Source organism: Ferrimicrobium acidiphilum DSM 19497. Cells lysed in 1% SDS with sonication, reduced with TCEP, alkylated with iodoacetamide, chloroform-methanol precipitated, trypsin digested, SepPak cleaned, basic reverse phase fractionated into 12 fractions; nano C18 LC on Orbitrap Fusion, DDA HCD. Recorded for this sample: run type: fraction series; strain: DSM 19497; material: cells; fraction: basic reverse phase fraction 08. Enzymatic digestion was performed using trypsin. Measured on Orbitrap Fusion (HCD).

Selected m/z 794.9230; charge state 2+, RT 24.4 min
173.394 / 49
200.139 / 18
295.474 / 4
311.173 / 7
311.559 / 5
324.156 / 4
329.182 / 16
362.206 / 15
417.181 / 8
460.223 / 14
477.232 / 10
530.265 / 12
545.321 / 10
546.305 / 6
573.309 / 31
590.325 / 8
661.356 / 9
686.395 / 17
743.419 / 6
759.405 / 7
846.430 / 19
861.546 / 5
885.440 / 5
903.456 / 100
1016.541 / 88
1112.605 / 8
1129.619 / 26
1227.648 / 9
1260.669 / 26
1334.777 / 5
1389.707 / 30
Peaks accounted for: 200.139 = b2, 311.173 = b3-H2O, 329.182 = b3, 362.206 = y3, 460.223 = b4, 477.232 = y4, 573.309 = b5, 590.325 = y5, 661.356 = y6, 686.395 = b6, 743.419 = b7, 759.405 = y14++, 846.430 = y8, 885.440 = y9-H2O, 903.456 = y9, 1016.541 = y10, 1112.605 = b11, 1129.619 = y11, 1227.648 = b12, 1260.669 = y12, 1389.707 = y13
Suggested sequence: AKEMILGGQAIDSQK [0.99]
Molecular formula: C67H117N19O23S
Calculated mass: 1587.8290 Da
Precursor error: +1.5 ppm
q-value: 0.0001
Protein: enoyl-CoA hydratase (echA82, A0A0D8FW71)
Location: 153-167
Organism: Ferrimicrobium acidiphilum
Precursor neutral mass: 1587.831 Da